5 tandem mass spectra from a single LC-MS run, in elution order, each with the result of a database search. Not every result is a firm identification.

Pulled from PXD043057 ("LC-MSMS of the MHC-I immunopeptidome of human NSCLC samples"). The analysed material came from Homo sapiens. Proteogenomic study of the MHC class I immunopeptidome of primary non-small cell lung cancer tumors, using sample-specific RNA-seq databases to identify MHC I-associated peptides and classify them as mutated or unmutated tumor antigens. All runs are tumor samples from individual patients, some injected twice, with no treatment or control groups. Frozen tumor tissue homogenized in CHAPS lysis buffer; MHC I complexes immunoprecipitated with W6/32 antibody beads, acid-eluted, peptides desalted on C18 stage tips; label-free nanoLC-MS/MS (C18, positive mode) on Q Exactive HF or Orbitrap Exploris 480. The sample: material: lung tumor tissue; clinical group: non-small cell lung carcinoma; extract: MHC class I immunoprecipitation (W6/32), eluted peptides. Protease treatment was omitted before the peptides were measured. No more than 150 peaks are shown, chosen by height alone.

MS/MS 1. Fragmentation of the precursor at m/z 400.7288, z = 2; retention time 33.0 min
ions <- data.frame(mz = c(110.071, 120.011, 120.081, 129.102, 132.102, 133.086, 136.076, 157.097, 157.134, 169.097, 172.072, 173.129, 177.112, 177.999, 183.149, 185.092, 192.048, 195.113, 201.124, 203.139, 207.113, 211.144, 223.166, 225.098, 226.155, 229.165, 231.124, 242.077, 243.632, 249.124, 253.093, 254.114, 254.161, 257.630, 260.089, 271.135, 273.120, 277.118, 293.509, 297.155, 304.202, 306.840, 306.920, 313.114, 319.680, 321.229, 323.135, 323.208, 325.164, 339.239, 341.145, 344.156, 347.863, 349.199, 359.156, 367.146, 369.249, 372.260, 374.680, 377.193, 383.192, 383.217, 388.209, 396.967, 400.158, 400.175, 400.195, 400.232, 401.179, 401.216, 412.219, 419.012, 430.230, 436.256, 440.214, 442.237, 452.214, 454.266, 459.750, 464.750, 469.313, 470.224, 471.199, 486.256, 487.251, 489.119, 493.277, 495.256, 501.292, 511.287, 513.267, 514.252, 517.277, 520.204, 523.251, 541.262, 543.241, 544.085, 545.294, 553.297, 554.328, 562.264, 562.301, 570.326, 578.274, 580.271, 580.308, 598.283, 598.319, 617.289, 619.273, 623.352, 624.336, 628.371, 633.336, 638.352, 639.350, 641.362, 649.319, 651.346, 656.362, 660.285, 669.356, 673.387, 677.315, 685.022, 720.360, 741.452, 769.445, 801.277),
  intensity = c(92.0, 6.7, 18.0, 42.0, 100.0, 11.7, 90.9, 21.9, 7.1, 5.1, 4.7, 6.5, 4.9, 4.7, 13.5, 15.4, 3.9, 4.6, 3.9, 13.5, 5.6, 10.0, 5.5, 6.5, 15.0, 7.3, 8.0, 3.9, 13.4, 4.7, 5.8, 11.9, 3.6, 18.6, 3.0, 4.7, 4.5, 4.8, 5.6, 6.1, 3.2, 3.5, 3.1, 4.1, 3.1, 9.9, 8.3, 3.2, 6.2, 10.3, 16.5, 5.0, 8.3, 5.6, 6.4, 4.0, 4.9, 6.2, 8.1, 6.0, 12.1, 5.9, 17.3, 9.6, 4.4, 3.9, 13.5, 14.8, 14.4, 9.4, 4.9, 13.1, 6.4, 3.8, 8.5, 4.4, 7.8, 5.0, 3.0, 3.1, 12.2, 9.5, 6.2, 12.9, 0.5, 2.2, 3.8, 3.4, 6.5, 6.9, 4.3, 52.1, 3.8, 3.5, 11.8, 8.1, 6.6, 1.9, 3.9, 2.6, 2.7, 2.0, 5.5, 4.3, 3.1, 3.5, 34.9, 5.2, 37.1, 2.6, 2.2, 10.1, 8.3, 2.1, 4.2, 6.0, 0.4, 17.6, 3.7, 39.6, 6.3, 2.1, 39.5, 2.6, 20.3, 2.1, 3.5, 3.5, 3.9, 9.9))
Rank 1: KPLDGSAL (95%)
Mass error: -1.1 ppm | Matched intensity: 28% | Neutral mass: 799.443 Da
Ions assigned:
- 132.102: y(1)
- 651.346: b(7)-H2O
- 669.356: b(7)
- 598.319: b(6)
- 580.308: b(6)-H2O
- 641.362: a(7)
- 226.155: b(2)
- 203.139: y(2)
- 383.192: internal PLDG
- 339.239: b(3)
- 321.229: b(3)-H2O
- 470.224: internal PLDGS
- 541.262: internal PLDGSA
- 511.287: b(5)
- 454.266: b(4)
- 570.326: a(6)
- 242.077: internal DGS-H2O
- 436.256: b(4)-H2O
- 493.277: b(5)-H2O
- 260.089: internal DGS

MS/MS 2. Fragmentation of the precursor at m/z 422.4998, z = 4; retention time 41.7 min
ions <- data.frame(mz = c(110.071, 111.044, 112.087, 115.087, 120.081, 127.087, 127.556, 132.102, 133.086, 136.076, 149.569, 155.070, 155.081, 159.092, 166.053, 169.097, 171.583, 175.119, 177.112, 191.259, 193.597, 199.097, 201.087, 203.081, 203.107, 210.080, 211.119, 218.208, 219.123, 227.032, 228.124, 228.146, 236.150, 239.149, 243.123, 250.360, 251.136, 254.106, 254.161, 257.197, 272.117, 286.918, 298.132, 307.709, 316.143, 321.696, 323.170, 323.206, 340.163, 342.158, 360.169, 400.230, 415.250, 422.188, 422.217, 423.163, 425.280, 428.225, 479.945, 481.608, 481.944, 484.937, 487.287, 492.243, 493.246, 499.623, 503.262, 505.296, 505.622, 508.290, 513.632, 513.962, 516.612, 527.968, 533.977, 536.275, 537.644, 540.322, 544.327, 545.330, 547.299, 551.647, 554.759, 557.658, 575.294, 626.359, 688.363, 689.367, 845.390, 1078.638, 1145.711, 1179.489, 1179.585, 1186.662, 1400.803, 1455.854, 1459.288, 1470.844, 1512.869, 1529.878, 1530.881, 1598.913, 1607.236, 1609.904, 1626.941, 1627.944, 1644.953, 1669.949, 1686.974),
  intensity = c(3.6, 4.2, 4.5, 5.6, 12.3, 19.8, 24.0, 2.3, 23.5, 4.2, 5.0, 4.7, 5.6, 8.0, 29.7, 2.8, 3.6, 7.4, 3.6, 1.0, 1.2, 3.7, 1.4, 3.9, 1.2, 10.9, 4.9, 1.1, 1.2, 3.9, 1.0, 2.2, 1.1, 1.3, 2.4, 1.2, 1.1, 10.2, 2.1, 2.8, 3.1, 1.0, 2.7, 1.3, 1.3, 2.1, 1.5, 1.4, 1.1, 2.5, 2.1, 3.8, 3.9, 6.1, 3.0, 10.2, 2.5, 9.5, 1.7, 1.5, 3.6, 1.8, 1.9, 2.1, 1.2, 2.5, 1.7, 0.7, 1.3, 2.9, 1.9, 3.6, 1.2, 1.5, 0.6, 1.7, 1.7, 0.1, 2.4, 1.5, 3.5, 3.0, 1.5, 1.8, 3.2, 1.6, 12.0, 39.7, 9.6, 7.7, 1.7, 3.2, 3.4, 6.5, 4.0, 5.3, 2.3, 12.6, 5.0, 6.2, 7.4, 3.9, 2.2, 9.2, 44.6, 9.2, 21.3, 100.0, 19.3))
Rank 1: no reliable match
Neutral mass: 1685.970 Da

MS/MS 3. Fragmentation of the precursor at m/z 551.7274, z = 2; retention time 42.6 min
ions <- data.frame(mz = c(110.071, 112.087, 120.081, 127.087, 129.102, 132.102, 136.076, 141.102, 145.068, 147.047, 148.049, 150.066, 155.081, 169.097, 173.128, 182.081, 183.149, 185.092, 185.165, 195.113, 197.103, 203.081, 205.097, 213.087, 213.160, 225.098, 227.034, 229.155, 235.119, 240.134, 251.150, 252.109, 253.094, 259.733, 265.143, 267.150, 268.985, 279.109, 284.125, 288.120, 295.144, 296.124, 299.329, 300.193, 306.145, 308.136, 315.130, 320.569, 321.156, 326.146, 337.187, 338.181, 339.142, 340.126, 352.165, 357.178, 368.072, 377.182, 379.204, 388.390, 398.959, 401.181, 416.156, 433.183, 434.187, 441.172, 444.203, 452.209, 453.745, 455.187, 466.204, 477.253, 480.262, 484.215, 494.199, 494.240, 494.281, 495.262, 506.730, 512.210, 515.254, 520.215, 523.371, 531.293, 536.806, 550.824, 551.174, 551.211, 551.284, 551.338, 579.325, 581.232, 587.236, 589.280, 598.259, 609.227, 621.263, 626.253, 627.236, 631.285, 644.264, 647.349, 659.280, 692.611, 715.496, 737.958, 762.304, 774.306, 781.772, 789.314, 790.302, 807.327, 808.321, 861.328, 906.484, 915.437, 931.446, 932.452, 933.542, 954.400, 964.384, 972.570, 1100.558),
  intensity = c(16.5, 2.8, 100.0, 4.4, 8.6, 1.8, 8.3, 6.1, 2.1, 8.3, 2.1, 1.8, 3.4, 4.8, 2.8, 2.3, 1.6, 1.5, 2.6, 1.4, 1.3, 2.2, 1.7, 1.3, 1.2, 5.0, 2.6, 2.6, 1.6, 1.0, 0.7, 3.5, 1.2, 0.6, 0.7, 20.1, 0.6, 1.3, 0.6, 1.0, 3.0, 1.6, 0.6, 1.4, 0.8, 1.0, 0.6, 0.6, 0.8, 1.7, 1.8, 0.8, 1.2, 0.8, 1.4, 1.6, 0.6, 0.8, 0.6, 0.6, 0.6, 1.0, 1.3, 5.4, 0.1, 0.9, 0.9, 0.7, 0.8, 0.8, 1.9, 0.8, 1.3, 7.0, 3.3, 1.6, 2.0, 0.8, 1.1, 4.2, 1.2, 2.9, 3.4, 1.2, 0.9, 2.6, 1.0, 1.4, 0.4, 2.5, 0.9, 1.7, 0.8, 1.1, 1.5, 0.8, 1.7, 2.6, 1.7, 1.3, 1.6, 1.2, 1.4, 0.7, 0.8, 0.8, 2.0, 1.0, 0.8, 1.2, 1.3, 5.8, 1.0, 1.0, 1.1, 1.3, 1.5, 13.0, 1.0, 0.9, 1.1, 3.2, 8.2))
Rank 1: no reliable match
Neutral mass: 1101.440 Da
Seems to contain ions of: FFGETSHNY, 2+, precursor 551.24. Ions: y(1) 182.081, b(2) 295.144, y(2) 296.124, b(3) 352.165, y(3) 433.183, y(4) 520.215, y(5) 621.263, y(7) 807.327, y(8) 954.400

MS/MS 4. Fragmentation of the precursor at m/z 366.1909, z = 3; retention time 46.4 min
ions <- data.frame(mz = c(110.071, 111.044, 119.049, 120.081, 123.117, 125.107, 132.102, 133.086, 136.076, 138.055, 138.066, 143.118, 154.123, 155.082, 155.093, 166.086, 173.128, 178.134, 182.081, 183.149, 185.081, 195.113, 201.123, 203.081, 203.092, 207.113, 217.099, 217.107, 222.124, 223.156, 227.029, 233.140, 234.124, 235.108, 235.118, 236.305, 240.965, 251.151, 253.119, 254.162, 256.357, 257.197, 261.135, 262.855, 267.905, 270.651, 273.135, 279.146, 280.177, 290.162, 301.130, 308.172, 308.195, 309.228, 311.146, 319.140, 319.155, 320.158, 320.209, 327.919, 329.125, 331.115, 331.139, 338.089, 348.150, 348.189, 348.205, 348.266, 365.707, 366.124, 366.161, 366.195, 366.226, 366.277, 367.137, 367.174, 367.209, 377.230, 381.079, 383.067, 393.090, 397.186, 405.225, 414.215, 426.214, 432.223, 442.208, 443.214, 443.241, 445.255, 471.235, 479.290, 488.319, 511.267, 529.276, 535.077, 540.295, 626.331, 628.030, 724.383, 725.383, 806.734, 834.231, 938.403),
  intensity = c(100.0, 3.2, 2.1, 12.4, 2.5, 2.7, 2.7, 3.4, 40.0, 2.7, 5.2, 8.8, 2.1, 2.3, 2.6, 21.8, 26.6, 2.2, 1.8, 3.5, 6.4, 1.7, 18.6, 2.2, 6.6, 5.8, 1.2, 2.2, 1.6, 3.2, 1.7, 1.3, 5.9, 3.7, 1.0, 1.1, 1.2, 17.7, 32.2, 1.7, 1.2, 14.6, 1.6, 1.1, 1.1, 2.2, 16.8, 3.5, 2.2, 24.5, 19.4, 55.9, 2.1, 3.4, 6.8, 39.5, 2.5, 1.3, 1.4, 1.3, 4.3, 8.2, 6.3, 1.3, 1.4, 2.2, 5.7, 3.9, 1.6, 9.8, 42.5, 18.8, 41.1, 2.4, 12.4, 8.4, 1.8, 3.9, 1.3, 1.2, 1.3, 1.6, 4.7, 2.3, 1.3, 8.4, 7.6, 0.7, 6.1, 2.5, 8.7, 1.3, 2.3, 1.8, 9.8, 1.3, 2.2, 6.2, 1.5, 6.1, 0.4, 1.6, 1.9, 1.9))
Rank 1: GIHYPPLHY (98%)
Mass error: +0.6 ppm | Matched intensity: 44% | Neutral mass: 1095.551 Da
Ions assigned:
- 110.071: imm. H
- 308.172: b(3)
- 136.076: imm. Y
- 319.140: y(2)
- 290.162: b(3)-H2O
- 301.130: y(2)-H2O
- 251.151: internal IH
- 529.276: y(4)
- 143.118: a(2)
- 471.235: b(4)
- 432.223: y(3)
- 626.331: y(5)
- 443.241: a(4)
- 348.205: internal PLH
- 223.156: internal IH-CO
- 445.255: internal PPLH
- 414.215: y(3)-H2O
- 280.177: a(3)
- 308.195: internal PPL
- 182.081: y(1)
- 511.267: y(4)-H2O
- 195.113: internal PP

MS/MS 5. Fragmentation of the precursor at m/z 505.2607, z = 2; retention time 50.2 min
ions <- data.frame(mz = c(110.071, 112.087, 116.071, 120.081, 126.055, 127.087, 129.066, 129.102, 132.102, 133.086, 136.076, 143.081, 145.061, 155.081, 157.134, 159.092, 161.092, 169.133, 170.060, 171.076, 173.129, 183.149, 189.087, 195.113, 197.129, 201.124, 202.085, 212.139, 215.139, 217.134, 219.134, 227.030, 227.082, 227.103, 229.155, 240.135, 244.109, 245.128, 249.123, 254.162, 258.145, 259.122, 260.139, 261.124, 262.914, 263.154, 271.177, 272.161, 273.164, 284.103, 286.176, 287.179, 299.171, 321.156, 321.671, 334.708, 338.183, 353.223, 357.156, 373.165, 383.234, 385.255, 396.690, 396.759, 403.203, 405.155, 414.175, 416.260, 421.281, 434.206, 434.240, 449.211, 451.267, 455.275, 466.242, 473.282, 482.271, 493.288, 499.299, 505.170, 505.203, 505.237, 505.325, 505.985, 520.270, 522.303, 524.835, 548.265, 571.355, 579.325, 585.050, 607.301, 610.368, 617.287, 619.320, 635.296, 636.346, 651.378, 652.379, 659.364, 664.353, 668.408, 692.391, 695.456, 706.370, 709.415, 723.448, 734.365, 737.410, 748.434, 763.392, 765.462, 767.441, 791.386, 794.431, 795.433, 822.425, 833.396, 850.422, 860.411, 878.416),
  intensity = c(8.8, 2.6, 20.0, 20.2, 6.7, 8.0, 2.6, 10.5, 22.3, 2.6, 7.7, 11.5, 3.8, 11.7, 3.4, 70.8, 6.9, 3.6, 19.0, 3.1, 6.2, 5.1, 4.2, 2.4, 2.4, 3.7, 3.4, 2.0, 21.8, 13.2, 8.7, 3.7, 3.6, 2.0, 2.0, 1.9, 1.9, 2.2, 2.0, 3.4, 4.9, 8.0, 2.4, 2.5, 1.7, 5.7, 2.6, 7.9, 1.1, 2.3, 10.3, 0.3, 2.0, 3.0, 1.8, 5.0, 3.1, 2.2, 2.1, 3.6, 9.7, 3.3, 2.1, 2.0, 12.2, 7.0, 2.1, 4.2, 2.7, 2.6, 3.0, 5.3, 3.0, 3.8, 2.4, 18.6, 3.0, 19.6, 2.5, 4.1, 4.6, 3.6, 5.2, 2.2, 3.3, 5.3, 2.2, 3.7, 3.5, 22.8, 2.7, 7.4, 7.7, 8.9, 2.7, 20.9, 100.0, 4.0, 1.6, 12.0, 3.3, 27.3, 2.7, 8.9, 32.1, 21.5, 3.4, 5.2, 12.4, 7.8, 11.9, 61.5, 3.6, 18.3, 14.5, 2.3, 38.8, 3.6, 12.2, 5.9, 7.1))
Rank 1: RPYMSVGSL (90%)
Mass error: +0.6 ppm | Matched intensity: 18% | Neutral mass: 1008.507 Da
Ions assigned:
- 706.370: a(6)
- 132.102: y(1)
- 635.296: b(5)
- 791.386: b(7)
- 850.422: a(8)
- 763.392: a(7)
- 617.287: b(5)-H2O
- 219.134: y(2)
- 136.076: imm. Y
- 607.301: a(5)
- 878.416: b(8)
- 860.411: b(8)-H2O
- 734.365: b(6)
- 258.145: y(3)-H2O
- 201.124: y(2)-H2O
- 548.265: b(4)
- 254.162: b(2)
- 520.270: a(4)
- 112.087: imm. R-NH3